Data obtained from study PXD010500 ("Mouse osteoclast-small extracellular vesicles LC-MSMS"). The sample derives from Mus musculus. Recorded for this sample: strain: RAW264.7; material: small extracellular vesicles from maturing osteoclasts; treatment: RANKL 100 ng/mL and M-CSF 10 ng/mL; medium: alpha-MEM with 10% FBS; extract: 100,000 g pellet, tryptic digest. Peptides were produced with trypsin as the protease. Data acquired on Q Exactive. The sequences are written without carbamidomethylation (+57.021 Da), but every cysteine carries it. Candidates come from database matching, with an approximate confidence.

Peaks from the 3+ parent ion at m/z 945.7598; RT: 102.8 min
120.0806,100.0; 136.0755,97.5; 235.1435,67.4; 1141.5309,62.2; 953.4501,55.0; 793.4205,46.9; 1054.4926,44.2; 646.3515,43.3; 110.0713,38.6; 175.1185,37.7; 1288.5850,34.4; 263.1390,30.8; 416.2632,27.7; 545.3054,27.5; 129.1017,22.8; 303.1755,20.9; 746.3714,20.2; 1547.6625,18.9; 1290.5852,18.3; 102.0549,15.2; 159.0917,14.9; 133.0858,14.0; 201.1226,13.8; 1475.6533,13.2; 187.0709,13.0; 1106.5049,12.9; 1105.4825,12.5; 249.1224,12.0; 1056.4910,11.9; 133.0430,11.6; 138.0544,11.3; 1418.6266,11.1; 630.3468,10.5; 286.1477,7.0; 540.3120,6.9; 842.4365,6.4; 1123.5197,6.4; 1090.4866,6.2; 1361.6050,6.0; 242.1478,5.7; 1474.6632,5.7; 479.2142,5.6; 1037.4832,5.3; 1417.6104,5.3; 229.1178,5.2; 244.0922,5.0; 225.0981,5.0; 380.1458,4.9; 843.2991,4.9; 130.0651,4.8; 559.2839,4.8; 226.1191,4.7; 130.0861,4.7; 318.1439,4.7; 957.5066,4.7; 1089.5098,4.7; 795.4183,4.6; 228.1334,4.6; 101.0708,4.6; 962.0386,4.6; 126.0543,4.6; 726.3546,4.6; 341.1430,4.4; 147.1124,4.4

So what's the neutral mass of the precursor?
2834.258 Da, i.e. (m/z − 1.00728) × 3.

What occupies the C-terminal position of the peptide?
Arginine [R].

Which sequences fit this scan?
1) VYTDLIHSCSNAGEFSTCFTELQR	0.99

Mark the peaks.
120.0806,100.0 immonium F; 136.0755,97.5 immonium Y; 235.1435,67.4 a2; 1141.5309,62.2 y9; 953.4501,55.0 y7; 793.4205,46.9 y6; 1054.4926,44.2 y8; 646.3515,43.3 y5; 110.0713,38.6 immonium H; 175.1185,37.7 y1; 1288.5850,34.4 y10; 263.1390,30.8 b2; 416.2632,27.7 y3; 545.3054,27.5 y4; 129.1017,22.8 unassigned; 303.1755,20.9 y2; 746.3714,20.2 unassigned; 1547.6625,18.9 b14; 1290.5852,18.3 b11; 102.0549,15.2 immonium E; 159.0917,14.9 unassigned; 133.0858,14.0 unassigned; 201.1226,13.8 DL-CO internal; 1475.6533,13.2 unassigned; 187.0709,13.0 GE internal; 1106.5049,12.9 unassigned; 1105.4825,12.5 unassigned; 249.1224,12.0 FT internal; 1056.4910,11.9 unassigned; 133.0430,11.6 immonium C(cam); 138.0544,11.3 unassigned; 1418.6266,11.1 b13; 630.3468,10.5 unassigned; 286.1477,7.0 y2-NH3; 540.3120,6.9 unassigned; 842.4365,6.4 b7; 1123.5197,6.4 y9-H2O; 1090.4866,6.2 unassigned; 1361.6050,6.0 b12; 242.1478,5.7 LQ internal; 1474.6632,5.7 y12; 479.2142,5.6 b4; 1037.4832,5.3 y8-NH3; 1417.6104,5.3 unassigned; 229.1178,5.2 DL internal; 244.0922,5.0 unassigned; 225.0981,5.0 HS internal; 380.1458,4.9 YTD internal; 843.2991,4.9 unassigned; 130.0651,4.8 unassigned; 559.2839,4.8 unassigned; 226.1191,4.7 unassigned; 130.0861,4.7 unassigned; 318.1439,4.7 unassigned; 957.5066,4.7 unassigned; 1089.5098,4.7 b9; 795.4183,4.6 unassigned; 228.1334,4.6 unassigned; 101.0708,4.6 immonium Q; 962.0386,4.6 unassigned; 126.0543,4.6 unassigned; 726.3546,4.6 unassigned; 341.1430,4.4 unassigned; 147.1124,4.4 unassigned

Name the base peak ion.
The m/z 120.0806 peak is immonium F, meaning the immonium ion of phenylalanine.

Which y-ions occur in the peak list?
y1, y2, y3, y4, y5, y6, y7, y8, y9, y10 and y12.

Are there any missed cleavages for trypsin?
None were missed.